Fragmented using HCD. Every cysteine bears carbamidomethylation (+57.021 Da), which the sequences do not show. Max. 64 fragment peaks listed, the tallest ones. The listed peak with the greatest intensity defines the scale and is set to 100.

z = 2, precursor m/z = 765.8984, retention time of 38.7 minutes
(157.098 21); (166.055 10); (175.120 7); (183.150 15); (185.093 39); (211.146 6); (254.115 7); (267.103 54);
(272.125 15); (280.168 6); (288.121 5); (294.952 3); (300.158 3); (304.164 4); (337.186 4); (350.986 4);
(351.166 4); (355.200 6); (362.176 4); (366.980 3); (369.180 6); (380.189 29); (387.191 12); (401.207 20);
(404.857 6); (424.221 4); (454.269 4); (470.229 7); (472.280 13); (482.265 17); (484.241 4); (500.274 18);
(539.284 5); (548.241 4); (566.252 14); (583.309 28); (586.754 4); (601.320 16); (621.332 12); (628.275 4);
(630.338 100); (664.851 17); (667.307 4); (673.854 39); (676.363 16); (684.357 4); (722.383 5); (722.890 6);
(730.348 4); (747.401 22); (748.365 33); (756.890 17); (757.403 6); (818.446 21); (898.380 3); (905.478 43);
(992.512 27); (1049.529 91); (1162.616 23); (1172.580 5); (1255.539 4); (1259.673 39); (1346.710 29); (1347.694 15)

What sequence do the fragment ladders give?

At charge 2+, a precursor m/z of 765.8984 gives a neutral mass of 1529.782 Da.

Take water plus a proton (19.018) as the start and read the y series from the C-terminus:
y1 175.120: +156.102 = R
y2 304.164: +129.044 = E
y? 676.363: +372.199 = a gap, left open
y? 747.401: +71.038 = A
y? 818.446: +71.045 = A
y? 905.478: +87.032 = S
y? 992.512: +87.034 = S
y? 1049.529: +57.017 = G
y? 1162.616: +113.087 = L/I
y? 1259.673: +97.057 = P
y? 1346.710: +87.037 = S
Subtracting the last y ion from MH+: 184.08 = a gap that may be P + S (this step gives no order)

In the b series, reading runs from the N-terminus and begins at a proton (1.007):
b2 185.093: +184.086 = a gap that may be P + S (this step gives no order)
b3 272.125: +87.032 = S
b4 369.180: +97.055 = P
b5 482.265: +113.085 = L/I
b6 539.284: +57.019 = G

The steps fix <184.086>SPLGSSAA<372.199>ER, where a mass stands for residues that they leave open. Read L as L or I.

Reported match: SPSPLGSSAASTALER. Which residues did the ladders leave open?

184.086: SP, 184.085 by calculation
372.199: STAL, 372.201 by calculation
Its calculated mass is 1529.769 Da, and the precursor gives 1529.782.

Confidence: very high, 99%
Peak assignments:
- a2, 157.098
- y1, 175.120
- internal PL-CO, 183.150
- b2, 185.093
- internal PL, 211.146
- b3-H2O, 254.115
- b3, 272.125
- y2, 304.164
- b4-H2O, 351.166
- internal SPLG, 355.200
- b4, 369.180
- y8-NH3^2, 401.207
- a5, 454.269
- b5, 482.265
- b6, 539.284
- y13-H2O^2, 621.332
- y13^2, 630.338
- y14-H2O^2, 664.851
- y14^2, 673.854
- y6, 676.363
- y15^2, 722.383
- y15^2 iso1, 722.890
- y7, 747.401
- p-H2O^2, 756.890
- y8, 818.446
- y9, 905.478
- y10, 992.512
- y11, 1049.529
- y12, 1162.616
- y13, 1259.673
- y14, 1346.710